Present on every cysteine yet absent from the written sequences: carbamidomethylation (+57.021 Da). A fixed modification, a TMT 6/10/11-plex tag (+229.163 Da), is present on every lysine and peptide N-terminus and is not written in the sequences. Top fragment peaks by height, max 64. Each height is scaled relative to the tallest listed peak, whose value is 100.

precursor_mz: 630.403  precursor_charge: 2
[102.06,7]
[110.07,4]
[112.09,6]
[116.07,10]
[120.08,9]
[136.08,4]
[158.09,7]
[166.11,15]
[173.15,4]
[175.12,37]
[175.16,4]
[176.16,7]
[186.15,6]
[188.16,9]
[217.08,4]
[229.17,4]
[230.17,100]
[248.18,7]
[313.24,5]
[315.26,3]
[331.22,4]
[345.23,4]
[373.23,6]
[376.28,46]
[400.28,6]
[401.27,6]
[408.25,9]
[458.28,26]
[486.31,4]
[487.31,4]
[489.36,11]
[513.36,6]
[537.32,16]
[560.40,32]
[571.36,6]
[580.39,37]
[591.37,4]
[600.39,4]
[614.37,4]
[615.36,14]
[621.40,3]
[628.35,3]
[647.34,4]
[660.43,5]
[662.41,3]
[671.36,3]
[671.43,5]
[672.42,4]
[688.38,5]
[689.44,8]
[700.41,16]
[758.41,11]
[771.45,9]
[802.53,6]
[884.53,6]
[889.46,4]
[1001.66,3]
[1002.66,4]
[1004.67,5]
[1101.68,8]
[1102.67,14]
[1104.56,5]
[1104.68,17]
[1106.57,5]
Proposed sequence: EVLEALK (tentative); else ELVEALK (speculative)
Two adjacent residues could be the other way round.
Fragment assignments, taking the likeliest candidate:
| m/z | ion |
|---|---|
| 102.06 | immonium E |
| 230.17 | whole tag |
| 331.22 | a1 |
| 376.28 | y1 |
| 458.28 | b2 |
| 489.36 | y2 |
| 560.40 | y3 |
| 571.36 | b3 |
| 621.40 | prec-H2O++ |
| 671.43 | y4-H2O |
| 672.42 | y4-NH3 |
| 689.44 | y4 |
| 700.41 | b4 |
| 771.45 | b5 |
| 802.53 | y5 |
| 884.53 | b6 |

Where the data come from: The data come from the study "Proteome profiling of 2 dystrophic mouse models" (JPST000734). This one is from Mus musculus. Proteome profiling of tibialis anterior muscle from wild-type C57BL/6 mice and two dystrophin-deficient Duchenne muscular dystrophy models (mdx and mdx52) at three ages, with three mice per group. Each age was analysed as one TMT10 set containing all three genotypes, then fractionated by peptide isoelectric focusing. The sample: strain: C57BL/6 background; material: tibialis anterior muscle; health: mixed: healthy and Duchenne muscular dystrophy models; time: 16 weeks of age; multiplexed genotypes: wild type, mdx, mdx52 (3 mice each); fraction: IEF fraction 53. Enzymatic digestion was performed using trypsin. The peptide ions were fragmented by HCD; the mass spectrometer was Q Exactive.